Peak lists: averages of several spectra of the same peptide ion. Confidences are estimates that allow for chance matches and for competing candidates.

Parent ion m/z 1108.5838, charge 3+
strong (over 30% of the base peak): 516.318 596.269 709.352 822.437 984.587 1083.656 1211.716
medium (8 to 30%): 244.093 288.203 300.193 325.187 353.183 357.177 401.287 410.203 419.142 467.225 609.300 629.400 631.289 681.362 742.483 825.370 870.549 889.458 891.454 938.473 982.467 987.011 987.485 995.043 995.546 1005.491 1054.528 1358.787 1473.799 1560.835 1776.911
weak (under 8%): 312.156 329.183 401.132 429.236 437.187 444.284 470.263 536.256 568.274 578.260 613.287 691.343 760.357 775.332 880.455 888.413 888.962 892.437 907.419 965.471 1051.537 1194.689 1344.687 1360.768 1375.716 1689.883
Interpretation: SFELN(deam)DASKTIKVLSESDFQVNQLLDILR
Posterior probability: 0.99
Chemical formula: C147H239N37O50 | Share of listed intensity explained: 44% | Source protein: Nucleotide-binding protein YajQ (yajQ, P0A8E7) | Location: 38-66
Peak annotations:
ion	m/z
y2	288.203
internal VLS	300.193
y3	401.287
internal SESD	419.142
internal VLSE	429.236
internal QLLD	470.263
y4	516.318
y5	629.400
y6	742.483
y7	870.549
y15-NH3++	880.455
y15++	888.962
y15++ 13C	889.458
y8	984.587
y17++	995.043
y17++ 13C	995.546
y9	1083.656
y10-NH3	1194.689
y10	1211.716
y11	1358.787
y12	1473.799
y13	1560.835
y14	1689.883
y15	1776.911

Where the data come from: Species sampled: Escherichia coli. The peptide ions were fragmented by HCD.